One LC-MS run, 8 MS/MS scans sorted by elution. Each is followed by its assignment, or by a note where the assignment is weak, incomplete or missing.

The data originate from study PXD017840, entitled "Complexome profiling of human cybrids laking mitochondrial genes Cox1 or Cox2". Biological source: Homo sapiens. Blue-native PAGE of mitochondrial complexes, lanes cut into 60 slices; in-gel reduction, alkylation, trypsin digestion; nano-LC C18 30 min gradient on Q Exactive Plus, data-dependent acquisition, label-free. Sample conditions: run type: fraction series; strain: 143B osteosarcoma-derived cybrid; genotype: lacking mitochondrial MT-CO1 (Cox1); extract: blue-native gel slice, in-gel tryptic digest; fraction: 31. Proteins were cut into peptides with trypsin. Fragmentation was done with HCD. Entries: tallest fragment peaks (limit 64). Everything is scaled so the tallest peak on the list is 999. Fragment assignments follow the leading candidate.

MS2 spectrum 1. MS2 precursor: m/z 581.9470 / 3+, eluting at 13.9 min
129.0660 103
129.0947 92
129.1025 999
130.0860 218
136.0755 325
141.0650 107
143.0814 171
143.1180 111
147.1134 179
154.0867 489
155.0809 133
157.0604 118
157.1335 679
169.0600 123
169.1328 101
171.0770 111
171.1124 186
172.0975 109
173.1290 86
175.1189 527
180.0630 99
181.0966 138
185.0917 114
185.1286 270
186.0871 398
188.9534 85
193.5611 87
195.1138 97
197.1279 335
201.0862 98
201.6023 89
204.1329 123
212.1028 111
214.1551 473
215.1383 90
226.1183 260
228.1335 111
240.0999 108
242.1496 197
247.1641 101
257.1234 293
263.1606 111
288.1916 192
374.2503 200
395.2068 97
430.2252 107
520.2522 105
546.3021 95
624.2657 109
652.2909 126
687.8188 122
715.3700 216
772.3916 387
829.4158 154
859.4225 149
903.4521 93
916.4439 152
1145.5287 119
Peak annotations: 175.1189 is y1+ +R, 374.2503 is y3+ +AK, 546.3021 is y4+ +D(cam), 772.3916 is y6+ +PE, 829.4158 is y7+ +G, 916.4439 is y8+ +S, 1145.5287 is y10+ +DN, 652.2909 is y12++ +AS, 687.8188 is y13++ +A, 185.1286 is b2+ +AL, 242.1496 is b3+ +G, 157.1335 is a2+, 214.1551 is a3+, 257.1234 is int(GQA)
Peptide candidates:
- ALGQAASDNSGPED(cam)AKR 65%
- ALGQAASD(cam)NSGPEDAKR 5%
Positional isomers that this scan does not fully resolve.

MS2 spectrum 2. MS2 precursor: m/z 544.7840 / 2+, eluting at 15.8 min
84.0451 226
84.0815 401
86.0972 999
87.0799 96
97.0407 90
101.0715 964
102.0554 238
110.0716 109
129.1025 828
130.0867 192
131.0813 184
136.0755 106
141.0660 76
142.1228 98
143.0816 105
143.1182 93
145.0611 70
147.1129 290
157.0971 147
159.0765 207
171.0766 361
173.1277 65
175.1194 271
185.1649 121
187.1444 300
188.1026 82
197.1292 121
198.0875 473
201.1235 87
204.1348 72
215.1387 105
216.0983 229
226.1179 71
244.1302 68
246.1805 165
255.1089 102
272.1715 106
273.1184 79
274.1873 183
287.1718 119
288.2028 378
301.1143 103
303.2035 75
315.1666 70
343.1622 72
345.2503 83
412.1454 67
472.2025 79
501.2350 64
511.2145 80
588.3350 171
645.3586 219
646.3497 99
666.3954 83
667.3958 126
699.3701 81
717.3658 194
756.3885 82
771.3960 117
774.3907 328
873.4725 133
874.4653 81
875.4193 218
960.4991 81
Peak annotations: 147.1129 is y1+ +K, 246.1805 is y2+ +V, 345.2503 is y3+ +V, 588.3350 is y5+ +AD(cam), 645.3586 is y6+ +G, 873.4725 is y8+ +VE, 159.0765 is b2+ +AS, 216.0983 is b3+ +G, 315.1666 is b4+ +V, 501.2350 is b6+ +EG, 129.1025 is y1-H2O+, 130.0867 is y1-NH3+, 756.3885 is y7-H2O+, 141.0660 is b2-H2O+, 198.0875 is b3-H2O+, 131.0813 is a2+, 188.1026 is a3+, 287.1718 is a4+, 226.1179 is int(SGV-H2O), 244.1302 is int(SGV), 301.1143 is int(GAD(cam)), 343.1622 is int(AD(cam)V), 84.0451 is immonium E-H2O, 84.0815 is immonium K-NH3, 102.0554 is immonium E
Peptide candidates:
- ASGVEGAD(cam)VVK 60%
- ASGVE(cam)GADVVK 5%
- (cam)-ASGVEGADVVK 5%
Positional isomers that this scan does not fully resolve.

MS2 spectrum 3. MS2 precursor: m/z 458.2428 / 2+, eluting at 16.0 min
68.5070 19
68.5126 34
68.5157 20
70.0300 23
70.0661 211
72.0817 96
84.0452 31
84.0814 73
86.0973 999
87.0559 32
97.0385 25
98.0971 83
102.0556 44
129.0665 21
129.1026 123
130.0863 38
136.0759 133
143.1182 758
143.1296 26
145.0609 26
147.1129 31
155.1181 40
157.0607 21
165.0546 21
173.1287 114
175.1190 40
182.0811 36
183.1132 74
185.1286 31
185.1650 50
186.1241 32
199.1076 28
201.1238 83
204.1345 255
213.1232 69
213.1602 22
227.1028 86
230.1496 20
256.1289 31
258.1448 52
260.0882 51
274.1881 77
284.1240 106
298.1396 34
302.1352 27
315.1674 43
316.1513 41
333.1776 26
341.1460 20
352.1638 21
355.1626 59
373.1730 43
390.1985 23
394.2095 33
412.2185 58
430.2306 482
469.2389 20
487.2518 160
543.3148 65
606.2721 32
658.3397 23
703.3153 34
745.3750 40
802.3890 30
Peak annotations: 147.1129 is y1+ +K, 204.1345 is y2+ +G, 333.1776 is y3+ +E, 430.2306 is y4+ +P, 543.3148 is y5+ +I, 658.3397 is y6+ +D, 745.3750 is y7+ +S, 258.1448 is b2+ +(cam)-LS, 373.1730 is b3+ +D, 129.1026 is y1-H2O+, 130.0863 is y1-NH3+, 186.1241 is y2-H2O+, 315.1674 is y3-H2O+, 316.1513 is y3-NH3+, 412.2185 is y4-H2O+, 355.1626 is b3-H2O+, 143.1182 is a1+, 230.1496 is a2+, 199.1076 is int(PE-CO), 227.1028 is int(PE), 284.1240 is int(PEG), 70.0661 is immonium P, 84.0452 is immonium E-H2O, 84.0814 is immonium K-NH3, 86.0973 is immonium L/I, 102.0556 is immonium E
Peptide candidates:
- (cam)-LSDIPEGK 75%

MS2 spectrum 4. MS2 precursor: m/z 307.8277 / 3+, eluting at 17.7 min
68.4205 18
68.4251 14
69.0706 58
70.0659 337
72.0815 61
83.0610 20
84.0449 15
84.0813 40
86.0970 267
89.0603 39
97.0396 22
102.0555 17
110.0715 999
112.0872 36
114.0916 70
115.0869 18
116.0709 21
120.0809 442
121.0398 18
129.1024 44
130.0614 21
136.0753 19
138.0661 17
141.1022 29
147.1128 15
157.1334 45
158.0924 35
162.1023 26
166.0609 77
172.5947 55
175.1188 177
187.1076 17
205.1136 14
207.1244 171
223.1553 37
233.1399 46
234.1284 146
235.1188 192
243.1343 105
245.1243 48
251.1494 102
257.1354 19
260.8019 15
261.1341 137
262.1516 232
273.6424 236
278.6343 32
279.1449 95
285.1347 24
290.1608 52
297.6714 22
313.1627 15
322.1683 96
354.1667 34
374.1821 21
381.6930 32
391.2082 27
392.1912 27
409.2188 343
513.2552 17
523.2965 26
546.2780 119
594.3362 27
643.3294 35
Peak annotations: 175.1188 is y1+ +R, 262.1516 is y2+ +S, 409.2188 is y3+ +F, 205.1136 is y3++, 546.2780 is y4+ +H, 273.6424 is y4++, 643.3294 is y5+ +P, 322.1683 is y5++, 260.8019 is y6+++ +H, 279.1449 is b2+ +(fo)-LH, 513.2552 is b4+ +PH, 374.1821 is b6++ +FS, 158.0924 is y1-NH3+, 245.1243 is y2-NH3+, 391.2082 is y3-H2O+, 392.1912 is y3-NH3+, 313.1627 is y5-H2O++, 381.6930 is y6-H2O++, 261.1341 is b2-H2O+, 114.0916 is a1+, 251.1494 is a2+, 207.1244 is int(HP-CO), 235.1188 is int(HP), 285.1347 is int(HF), 70.0659 is immonium P, 86.0970 is immonium L/I, 110.0715 is immonium H, 112.0872 is immonium R-NH3, 120.0809 is immonium F
Peptide candidates:
- (fo)-LHPHFSR 90%

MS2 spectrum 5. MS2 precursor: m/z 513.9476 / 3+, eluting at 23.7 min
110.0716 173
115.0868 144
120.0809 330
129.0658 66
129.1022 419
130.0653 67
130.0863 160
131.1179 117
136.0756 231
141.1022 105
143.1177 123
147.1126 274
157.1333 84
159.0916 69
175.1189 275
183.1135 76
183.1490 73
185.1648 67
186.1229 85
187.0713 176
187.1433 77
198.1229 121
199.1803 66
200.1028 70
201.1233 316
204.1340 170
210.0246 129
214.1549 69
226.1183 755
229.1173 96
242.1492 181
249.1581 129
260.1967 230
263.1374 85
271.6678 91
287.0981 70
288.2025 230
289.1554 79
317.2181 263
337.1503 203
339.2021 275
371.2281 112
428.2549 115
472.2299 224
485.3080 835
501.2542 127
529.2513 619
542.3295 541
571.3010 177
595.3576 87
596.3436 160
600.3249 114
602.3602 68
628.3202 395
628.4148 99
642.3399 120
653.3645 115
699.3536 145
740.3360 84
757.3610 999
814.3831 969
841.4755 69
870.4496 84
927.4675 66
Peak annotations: 147.1126 is y1+ +K, 260.1967 is y2+ +L, 485.3080 is y4+ +PQ, 841.4755 is y7+ +DLQ, 529.2513 is b3+ +(cam)-RWE, 628.3202 is b4+ +V, 699.3536 is b5+ +A, 814.3831 is b6+ +D, 927.4675 is b7+ +L, 129.1022 is y1-H2O+, 130.0863 is y1-NH3+, 371.2281 is y3-NH3+, 596.3436 is y5-NH3+, 501.2542 is a3+, 600.3249 is a4+, 339.2021 is int(LQP), 159.0916 is immonium W
Peptide candidates:
- (cam)-RWEVADLQPQLK 50%
- RWE(cam)VADLQPQLK 20%
Positional isomers that this scan does not fully resolve.

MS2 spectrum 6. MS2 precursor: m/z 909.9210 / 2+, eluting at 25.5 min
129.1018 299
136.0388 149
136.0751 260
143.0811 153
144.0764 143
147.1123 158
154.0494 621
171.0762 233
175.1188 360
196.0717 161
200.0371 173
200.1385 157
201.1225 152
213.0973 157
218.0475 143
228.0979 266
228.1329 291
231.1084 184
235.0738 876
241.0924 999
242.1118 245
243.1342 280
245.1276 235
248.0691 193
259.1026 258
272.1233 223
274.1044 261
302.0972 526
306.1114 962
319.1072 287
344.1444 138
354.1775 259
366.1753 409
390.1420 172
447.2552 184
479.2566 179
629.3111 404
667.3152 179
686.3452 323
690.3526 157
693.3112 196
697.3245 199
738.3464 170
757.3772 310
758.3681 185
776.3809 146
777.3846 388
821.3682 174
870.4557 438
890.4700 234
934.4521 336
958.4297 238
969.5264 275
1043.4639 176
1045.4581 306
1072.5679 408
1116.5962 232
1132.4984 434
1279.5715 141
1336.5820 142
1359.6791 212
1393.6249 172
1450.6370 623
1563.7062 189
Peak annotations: 776.3809 is y6+, 757.3772 is y14++, 235.0738 is b2+ +SM(ox), 306.1114 is b3+ +A, 1043.4639 is b11+, 243.1342 is y2-H2O+, 758.3681 is y6-H2O+, 171.0762 is b2-CH4SO+, 242.1118 is b3-CH4SO+
Peptide candidates:
- SM(ox)AASGNLGHTPFVD(cam)EL 30%

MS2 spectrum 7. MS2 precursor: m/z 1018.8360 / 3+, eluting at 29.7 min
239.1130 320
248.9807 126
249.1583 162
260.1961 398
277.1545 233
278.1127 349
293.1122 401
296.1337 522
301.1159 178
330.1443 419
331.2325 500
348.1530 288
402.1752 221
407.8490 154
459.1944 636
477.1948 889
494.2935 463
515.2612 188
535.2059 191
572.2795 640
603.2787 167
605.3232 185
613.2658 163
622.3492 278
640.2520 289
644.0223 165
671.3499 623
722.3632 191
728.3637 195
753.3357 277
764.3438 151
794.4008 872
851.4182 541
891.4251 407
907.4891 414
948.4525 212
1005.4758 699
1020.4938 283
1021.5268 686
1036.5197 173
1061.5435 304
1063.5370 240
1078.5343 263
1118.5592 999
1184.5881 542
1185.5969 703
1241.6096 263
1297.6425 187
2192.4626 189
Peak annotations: 260.1961 is y2+ +LK, 331.2325 is y3+ +A, 494.2935 is y4+ +Y, 622.3492 is y5+ +Q, 794.4008 is y7+ +GD, 907.4891 is y8+ +L, 1021.5268 is y9+ +N, 1184.5881 is y10+ +Y, 296.1337 is b2+ +(cam)-TH, 459.1944 is b3+ +Y, 572.2795 is b4+ +I, 671.3499 is b5+ +V, 728.3637 is b6+ +G, 891.4251 is b7+ +Y, 1005.4758 is b8+ +N, 1118.5592 is b9+ +L, 605.3232 is y5-NH3+, 722.3632 is y12-NH3++, 249.1583 is int(YI-CO), 277.1545 is int(YI), 278.1127 is int(YN), 293.1122 is int(YE), 330.1443 is int(PSY-H2O), 348.1530 is int(PSY), 477.1948 is int(PSYE), 1185.5969 is y10+ isotope
Peptide candidates:
- (cam)-THYIVGYNLPSYEYLYNLGDQYALK 45%
- TH(cam)YIVGYNLPSYEYLYNLGDQYALK 25%
Positional isomers that this scan does not fully resolve.

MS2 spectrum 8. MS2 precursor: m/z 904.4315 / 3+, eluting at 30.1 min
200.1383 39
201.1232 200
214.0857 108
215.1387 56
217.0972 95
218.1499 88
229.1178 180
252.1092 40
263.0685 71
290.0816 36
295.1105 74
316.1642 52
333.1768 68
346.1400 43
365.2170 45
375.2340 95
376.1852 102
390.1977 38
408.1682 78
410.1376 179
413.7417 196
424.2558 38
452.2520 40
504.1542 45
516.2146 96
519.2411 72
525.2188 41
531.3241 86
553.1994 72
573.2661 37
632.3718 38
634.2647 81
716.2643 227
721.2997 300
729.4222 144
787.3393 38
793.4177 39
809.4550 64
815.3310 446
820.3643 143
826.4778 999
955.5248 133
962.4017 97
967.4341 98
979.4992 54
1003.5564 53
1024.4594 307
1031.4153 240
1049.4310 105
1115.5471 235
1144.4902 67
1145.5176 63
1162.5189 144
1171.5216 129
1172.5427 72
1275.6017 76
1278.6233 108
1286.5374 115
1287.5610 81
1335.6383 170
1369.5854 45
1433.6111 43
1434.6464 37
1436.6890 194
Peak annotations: 375.2340 is y3+ +SLR, 531.3241 is y5+ +GV, 632.3718 is y6+ +T, 729.4222 is y7+ +P, 365.2170 is y7++, 826.4778 is y8+ +P, 413.7417 is y8++, 955.5248 is y9+ +E, 1115.5471 is y10+ +C(cam), 1278.6233 is y11+ +Y, 1335.6383 is y12+ +G, 1436.6890 is y13+ +T, 252.1092 is b2+ +H(cam)G, 553.1994 is b5+ +GED, 716.2643 is b6+ +Y, 815.3310 is b7+ +V, 408.1682 is b7++, 962.4017 is b8+ +F, 1049.4310 is b9+ +S, 525.2188 is b9++, 1162.5189 is b10+ +L, 1275.6017 is b11+ +L, 809.4550 is y8-NH3+, 1031.4153 is b9-H2O+, 516.2146 is b9-H2O++, 1144.4902 is b10-H2O+, 787.3393 is a7+, 201.1232 is int(SL), 215.1387 is int(LT), 290.0816 is int(C(cam)E), 452.2520 is int(PPTGV)
Peptide candidates:
- H(cam)GGEDYVFSLLTGYC(cam)EPPTGVSLR 35%
- (cam)-HGGEDYVFSLLTGYC(cam)EPPTGVSLR 20%
- HGGED(cam)YVFSLLTGYC(cam)EPPTGVSLR 10%
- HGGE(cam)DYVFSLLTGYC(cam)EPPTGVSLR 5%
Positional isomers that this scan does not fully resolve.